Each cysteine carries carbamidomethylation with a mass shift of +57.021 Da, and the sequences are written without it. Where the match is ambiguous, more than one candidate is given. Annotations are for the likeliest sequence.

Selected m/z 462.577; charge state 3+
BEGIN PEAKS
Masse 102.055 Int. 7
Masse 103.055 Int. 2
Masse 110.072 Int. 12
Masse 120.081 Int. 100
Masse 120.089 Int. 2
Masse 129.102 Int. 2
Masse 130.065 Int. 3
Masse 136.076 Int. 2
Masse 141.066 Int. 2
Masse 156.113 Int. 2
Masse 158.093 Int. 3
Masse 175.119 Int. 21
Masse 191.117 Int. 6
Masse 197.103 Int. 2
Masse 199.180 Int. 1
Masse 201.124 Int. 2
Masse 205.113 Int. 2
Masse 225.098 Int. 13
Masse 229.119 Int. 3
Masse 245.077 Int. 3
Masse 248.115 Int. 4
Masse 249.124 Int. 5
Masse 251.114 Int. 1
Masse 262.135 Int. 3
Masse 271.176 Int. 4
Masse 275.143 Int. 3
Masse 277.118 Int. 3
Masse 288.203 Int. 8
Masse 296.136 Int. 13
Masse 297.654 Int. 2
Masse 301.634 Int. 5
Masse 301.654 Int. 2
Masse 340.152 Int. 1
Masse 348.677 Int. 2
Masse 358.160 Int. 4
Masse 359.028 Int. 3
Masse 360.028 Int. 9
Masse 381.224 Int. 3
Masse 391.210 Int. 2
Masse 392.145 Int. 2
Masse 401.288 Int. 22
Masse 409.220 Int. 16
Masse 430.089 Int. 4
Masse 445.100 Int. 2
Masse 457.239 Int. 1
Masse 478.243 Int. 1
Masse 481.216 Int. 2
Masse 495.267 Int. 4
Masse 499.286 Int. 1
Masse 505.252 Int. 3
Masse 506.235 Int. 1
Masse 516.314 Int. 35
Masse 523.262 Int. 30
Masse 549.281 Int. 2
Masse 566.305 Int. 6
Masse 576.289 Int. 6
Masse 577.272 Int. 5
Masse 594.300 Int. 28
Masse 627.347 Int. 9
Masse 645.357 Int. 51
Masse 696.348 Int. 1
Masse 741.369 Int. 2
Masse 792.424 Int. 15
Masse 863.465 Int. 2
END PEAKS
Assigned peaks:
F immonium: 120.081
y5+: 645.357
y4+: 516.314
b5+: 523.262
b6+: 594.300
y3+: 401.288
y1+: 175.119
b4+: 409.220
y6+: 792.424
b2+: 225.098
b3+: 296.136
H immonium: 110.072
y5-H2O+: 627.347
y2+: 288.203
E immonium: 102.055
a6+: 566.305
b6-H2O+: 576.289
b6-NH3+: 577.272
FE-CO internal: 249.124
EDL internal: 358.160
y2-NH3+: 271.176
a5+: 495.267
DL internal: 229.119
FE internal: 277.118
a4+: 381.224
b5-H2O+: 505.252
b5++: 262.135
y1-NH3+: 158.093
ED internal: 245.077
y7+: 863.465
b7+: 741.369
DL-CO internal: 201.124
b6++: 297.654
FED internal: 392.145
b4++: 205.113
b4-H2O+: 391.210
a2+: 197.103
b5-NH3+: 506.235
EDL-H2O internal: 340.152
y4-NH3+: 499.286
Candidate sequences:
* HSALNAFEDLIR (confident, 99%)
Molecular formula: C61H96N18O19 | Monoisotopic mass: 1384.7099 Da | Intensity explained: 88% | Bonds covered: 10 of 11 | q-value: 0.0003 | Taxon: Xenopus laevis | Neutral mass: 1384.709 Da | Stretches of unproven order: H1-S2

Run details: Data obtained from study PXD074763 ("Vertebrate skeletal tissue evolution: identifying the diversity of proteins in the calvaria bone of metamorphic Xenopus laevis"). The sample was obtained from Xenopus laevis. The sample: material: calvaria bone (frontoparietal); time: stage NF60 (metamorphic tadpole). Digested with trypsin. Acquisition details: instrument Q Exactive HF-X, fragmentation HCD.